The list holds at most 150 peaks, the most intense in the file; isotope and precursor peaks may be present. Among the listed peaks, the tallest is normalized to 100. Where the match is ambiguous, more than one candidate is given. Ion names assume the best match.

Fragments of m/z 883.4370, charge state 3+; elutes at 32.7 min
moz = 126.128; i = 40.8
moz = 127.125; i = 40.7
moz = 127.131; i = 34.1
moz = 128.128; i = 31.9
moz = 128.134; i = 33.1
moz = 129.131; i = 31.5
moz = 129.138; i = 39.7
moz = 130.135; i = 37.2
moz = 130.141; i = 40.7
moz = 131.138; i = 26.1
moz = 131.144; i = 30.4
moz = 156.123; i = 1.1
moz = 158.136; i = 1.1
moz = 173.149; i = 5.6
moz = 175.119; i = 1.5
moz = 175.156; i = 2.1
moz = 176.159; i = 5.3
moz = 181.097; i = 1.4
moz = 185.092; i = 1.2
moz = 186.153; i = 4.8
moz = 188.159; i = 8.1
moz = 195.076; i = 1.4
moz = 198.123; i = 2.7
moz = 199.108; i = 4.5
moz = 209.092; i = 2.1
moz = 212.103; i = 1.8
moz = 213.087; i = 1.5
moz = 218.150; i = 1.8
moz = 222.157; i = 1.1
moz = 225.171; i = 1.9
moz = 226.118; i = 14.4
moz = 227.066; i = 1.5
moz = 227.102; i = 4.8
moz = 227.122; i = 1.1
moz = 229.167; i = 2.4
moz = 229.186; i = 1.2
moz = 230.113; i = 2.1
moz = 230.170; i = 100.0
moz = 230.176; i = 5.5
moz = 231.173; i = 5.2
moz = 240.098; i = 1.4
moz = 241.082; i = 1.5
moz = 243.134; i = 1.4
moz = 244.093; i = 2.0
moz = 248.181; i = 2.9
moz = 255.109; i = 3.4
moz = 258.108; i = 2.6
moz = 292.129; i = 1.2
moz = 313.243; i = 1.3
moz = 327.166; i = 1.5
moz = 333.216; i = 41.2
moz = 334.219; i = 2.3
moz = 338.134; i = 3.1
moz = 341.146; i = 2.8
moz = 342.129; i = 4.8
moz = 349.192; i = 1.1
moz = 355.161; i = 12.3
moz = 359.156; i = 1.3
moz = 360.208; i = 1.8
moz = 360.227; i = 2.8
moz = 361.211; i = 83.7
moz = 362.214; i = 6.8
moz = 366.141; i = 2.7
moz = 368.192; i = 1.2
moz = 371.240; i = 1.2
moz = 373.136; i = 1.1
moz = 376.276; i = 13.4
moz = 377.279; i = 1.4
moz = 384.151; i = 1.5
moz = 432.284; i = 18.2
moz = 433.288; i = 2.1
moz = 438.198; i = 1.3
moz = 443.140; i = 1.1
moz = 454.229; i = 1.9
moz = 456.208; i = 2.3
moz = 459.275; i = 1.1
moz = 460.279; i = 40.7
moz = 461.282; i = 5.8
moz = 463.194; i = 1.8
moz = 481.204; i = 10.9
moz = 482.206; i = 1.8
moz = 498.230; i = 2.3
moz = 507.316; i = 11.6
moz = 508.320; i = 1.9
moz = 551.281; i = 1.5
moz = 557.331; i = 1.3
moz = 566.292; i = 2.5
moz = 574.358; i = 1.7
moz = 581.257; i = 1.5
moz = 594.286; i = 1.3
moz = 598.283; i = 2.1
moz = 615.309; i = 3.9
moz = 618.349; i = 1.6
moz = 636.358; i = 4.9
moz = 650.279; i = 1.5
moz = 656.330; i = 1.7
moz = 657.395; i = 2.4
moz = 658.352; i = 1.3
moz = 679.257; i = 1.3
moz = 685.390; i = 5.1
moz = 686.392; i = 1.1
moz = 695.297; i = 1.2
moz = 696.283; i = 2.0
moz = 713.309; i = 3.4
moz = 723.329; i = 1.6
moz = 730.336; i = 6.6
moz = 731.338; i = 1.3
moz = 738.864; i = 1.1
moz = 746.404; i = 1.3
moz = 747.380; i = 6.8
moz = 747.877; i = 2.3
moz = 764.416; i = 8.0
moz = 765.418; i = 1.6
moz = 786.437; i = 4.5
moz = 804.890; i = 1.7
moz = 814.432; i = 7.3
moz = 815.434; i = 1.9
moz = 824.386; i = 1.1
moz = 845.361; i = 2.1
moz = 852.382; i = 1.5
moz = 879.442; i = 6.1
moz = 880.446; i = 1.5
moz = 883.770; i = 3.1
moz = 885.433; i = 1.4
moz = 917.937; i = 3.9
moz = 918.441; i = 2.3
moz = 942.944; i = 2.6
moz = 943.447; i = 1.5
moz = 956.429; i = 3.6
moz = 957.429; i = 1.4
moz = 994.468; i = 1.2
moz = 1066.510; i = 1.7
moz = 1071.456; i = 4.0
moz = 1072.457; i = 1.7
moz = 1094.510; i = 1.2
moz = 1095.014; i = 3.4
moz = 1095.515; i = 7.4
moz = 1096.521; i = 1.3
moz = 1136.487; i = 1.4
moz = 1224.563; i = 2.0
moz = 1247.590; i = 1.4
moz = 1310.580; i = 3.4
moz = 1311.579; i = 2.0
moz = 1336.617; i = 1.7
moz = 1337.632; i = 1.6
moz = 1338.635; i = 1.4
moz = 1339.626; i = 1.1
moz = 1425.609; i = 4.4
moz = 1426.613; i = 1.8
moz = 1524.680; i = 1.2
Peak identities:
ion	m/z
reporter ion	126.128
reporter ion	127.125
reporter ion	127.131
reporter ion	128.128
reporter ion	128.134
reporter ion	129.131
reporter ion	129.138
reporter ion	130.135
reporter ion	130.141
reporter ion	131.138
reporter ion	131.144
int. PQ-CO	198.123
int. EP-CO	199.108
int. EP-H2O	209.092
int. PQ	226.118
int. EP	227.102
int. PQ iso1	227.122
int. QE-CO	230.113
whole tag	230.170
whole tag iso1	231.173
int. QE-H2O	240.098
int. LE	243.134
int. DQ	244.093
int. QE	258.108
a(1)	333.216
a(1) iso1	334.219
int. PED	342.129
int. PQE	355.161
b(1)	361.211
b(1) iso1	362.214
int. DQE	373.136
y(1)	376.276
y(1) iso1	377.279
a(2)	432.284
a(2) iso1	433.288
int. VPQE	454.229
b(2)	460.279
b(2) iso1	461.282
int. PEDR	498.230
y(2)	507.316
y(2) iso1	508.320
b(3)	557.331
int. PQEPE	581.257
y(3)-H2O	618.349
y(3)	636.358
b(9)^2+	656.330
a(4)	657.395
b(4)	685.390
b(4) iso1	686.392
int. PQEPED	696.283
y(10)-NH3^2+	738.864
y(4)-H2O	746.404
y(10)^2+	747.380
y(10)^2+ iso1	747.877
y(4)	764.416
y(4) iso1	765.418
a(5)	786.437
y(11)^2+	804.890
b(5)	814.432
b(5) iso1	815.434
y(5)	879.442
y(5) iso1	880.446
b(13)^2+	885.433
y(13)^2+	917.937
y(13)^2+ iso1	918.441
b(14)^2+	942.944
b(14)^2+ iso1	943.447
y(6)	994.468
y(16)^2+	1095.014
y(7)	1095.515
y(7) iso1	1096.521
y(8)	1224.563
Assignment: (+229.16)-MVPQEPEDRLETDDQEMK(+229.16), 99%
Modifications: a TMT 6/10/11-plex tag on the N-terminus and a TMT 6/10/11-plex tag on K18
Backbone bonds with an ion: 16 of 17
Protein: Calcium/calmodulin-dependent protein kinase type IV (Camk4, P13234)
Location: 417-434
Species: Rattus norvegicus
Residues the ladder does not order: P6-E7

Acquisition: Species sampled: Rattus norvegicus. Proteins were proteolysed with trypsin. Spectra were recorded on Orbitrap Fusion using HCD fragmentation.